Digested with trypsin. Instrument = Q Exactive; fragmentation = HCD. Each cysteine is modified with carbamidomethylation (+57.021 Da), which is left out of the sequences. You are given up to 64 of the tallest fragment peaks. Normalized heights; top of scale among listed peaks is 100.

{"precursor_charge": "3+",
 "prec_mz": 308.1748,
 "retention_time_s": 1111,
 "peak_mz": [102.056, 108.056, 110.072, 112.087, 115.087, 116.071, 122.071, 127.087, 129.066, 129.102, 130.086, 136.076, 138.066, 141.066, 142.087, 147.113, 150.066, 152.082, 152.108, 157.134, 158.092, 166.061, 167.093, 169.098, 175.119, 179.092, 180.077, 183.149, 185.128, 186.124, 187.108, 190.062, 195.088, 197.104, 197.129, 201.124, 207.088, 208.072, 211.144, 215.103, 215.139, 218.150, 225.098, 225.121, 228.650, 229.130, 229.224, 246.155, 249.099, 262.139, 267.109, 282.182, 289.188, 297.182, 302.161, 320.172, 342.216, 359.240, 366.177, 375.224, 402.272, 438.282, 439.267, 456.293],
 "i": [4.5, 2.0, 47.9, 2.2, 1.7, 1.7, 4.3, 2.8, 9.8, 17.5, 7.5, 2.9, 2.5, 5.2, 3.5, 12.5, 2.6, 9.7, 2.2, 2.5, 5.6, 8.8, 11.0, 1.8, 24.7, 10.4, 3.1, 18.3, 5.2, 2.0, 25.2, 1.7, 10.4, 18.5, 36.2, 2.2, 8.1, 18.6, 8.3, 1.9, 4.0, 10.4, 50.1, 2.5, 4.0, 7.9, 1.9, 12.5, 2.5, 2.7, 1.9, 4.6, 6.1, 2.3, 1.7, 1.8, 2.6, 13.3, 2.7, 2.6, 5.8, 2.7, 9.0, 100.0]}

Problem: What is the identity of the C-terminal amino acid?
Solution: Arginine [R].

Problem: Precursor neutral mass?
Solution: First m/z − 1.00728, then × 3: 921.503 Da.

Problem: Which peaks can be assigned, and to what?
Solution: [(102.056, "a_1"), (110.072, "immonium H"), (112.087, "immonium R-NH3"), (158.092, "y_1-NH3"), (175.119, "y_1"), (215.139, "a_2"), (225.121, "b_2-H2O"), (228.650, "y_4++"), (229.130, "y_2-NH3"), (246.155, "y_2"), (282.182, "int PIA"), (297.182, "y_5++"), (342.216, "y_3-NH3"), (359.240, "y_3"), (438.282, "y_4-H2O"), (439.267, "y_4-NH3"), (456.293, "y_4")]

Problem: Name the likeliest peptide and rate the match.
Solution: ELSHPIAR (0.99)

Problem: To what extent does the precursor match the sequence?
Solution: Expected m/z 308.1750; deviation -0.7 ppm.

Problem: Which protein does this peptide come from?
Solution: GM14349p (anon-WO0153538.36, Q9VAC1), residues 37 to 44.